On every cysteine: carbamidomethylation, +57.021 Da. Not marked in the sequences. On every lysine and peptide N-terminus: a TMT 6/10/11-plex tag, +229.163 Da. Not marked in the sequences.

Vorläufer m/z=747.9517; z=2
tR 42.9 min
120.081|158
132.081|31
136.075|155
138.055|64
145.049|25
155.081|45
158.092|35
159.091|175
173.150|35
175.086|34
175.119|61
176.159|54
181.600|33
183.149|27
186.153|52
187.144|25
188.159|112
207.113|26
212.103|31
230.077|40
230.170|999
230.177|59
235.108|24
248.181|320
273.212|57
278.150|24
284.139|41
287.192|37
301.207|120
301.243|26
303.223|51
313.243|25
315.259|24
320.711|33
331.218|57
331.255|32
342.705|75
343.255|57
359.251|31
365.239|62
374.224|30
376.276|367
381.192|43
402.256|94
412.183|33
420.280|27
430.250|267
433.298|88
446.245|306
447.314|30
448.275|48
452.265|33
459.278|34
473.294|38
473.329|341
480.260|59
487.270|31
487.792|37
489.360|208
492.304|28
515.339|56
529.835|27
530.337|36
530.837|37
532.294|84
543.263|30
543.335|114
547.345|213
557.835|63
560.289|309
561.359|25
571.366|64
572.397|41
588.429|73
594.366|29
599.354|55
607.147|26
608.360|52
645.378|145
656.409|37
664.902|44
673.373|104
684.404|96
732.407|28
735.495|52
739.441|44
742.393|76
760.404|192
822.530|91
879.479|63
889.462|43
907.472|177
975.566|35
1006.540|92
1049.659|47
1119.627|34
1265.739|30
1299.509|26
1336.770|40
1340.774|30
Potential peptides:
1. TDNISFVLK [0.99]
Mods: only the fixed ones
Molecular formula: C63[13C]8H117N13[15N]2O19
Theoretical neutral mass: 1493.8859 Da
Intensity explained: 46%
Protein: Tyrosine-protein kinase (Jak1, A6JRN2)
Protein's organism: Rattus norvegicus
Observed mass: 1493.889 Da
Residues whose order the peaks leave open: none
Peaks accounted for: 120.081 (imm(F)); 230.170 (whole tag); 303.223 (a1); 331.218 (b1); 359.251 (y1-NH3); 376.276 (y1); 446.245 (b2); 489.360 (y2); 532.294 (a3); 543.263 (b3-NH3); 560.289 (b3); 588.429 (y3); 645.378 (a4); 673.373 (b4); 732.407 (a5); 735.495 (y4); 739.441 (precursor-NH3^2); 742.393 (b5-H2O); 760.404 (b5); 822.530 (y5); 879.479 (a6); 889.462 (b6-H2O); 907.472 (b6); 1006.540 (b7); 1049.659 (y7); 1119.627 (b8)

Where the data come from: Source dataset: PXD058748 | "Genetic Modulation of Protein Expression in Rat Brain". Species of origin: Rattus norvegicus. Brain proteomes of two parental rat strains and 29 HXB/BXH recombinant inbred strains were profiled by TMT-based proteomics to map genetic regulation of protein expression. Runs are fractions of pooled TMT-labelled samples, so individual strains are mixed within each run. Recorded for this sample: material: whole brain. The peptides result from digestion with trypsin. How were the spectra acquired? On Orbitrap Fusion, using HCD.